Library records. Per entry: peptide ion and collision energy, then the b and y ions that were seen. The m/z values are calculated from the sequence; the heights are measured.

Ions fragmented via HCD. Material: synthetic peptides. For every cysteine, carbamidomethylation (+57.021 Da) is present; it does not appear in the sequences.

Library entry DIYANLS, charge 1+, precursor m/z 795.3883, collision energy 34
106.050 1 y1
219.134 10 y2
229.118 50 b2
333.177 8 y3
392.182 100 b3
404.214 5 y4
463.219 50 b4
567.277 5 y5
577.262 40 b5
690.346 51 b6

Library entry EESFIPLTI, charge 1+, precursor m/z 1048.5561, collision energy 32
233.150 43 y2
259.092 13 b2
346.124 25 b3
346.234 6 y3
443.286 100 y4
493.193 22 b4
556.370 4 y5
606.277 5 b5
703.330 4 b6

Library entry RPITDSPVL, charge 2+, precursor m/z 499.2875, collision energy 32
132.102 19 y1
231.170 1 y2
254.161 2 b2
292.164 1 b5 2+
328.223 4 y3
335.680 8 b6 2+
367.245 5 b3
384.206 8 b7 2+
468.293 2 b4
583.320 18 b5
670.352 100 b6
866.473 30 b8

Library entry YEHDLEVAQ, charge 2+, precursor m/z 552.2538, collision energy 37
147.076 20 y1
218.114 7 y2
293.113 2 b2
394.167 7 b6 2+
430.172 20 b3
443.701 2 b7 2+
545.199 48 b4
658.283 36 b5
787.326 100 b6
886.394 39 b7
957.431 11 b8

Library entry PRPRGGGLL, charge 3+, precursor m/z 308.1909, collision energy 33
132.102 51 y1
254.161 30 b2
311.183 9 b6 2+
339.693 100 b7 2+
396.235 4 b8 2+
678.379 19 b7

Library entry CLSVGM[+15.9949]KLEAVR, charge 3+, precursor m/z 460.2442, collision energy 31
175.119 20 y1
274.122 11 b2
274.187 3 y2
345.224 10 y3
358.227 4 y6 2+
361.154 6 b3
431.744 6 y7 2+
460.255 100 y8 2+
474.267 25 y4
509.789 8 y9 2+
553.305 41 y10 2+
587.351 26 y5
609.847 6 y11 2+
715.446 13 y6
862.482 2 y7
919.503 6 y8

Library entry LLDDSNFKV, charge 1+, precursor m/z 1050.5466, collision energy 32
227.175 64 b2
246.181 100 y2
342.202 46 b3
393.250 56 y3
457.229 64 b4
507.293 49 y4
544.261 50 b5
594.325 88 y5
658.304 72 b6
709.352 72 y6
805.373 91 b7
824.378 59 y7
933.468 28 b8
937.463 20 y8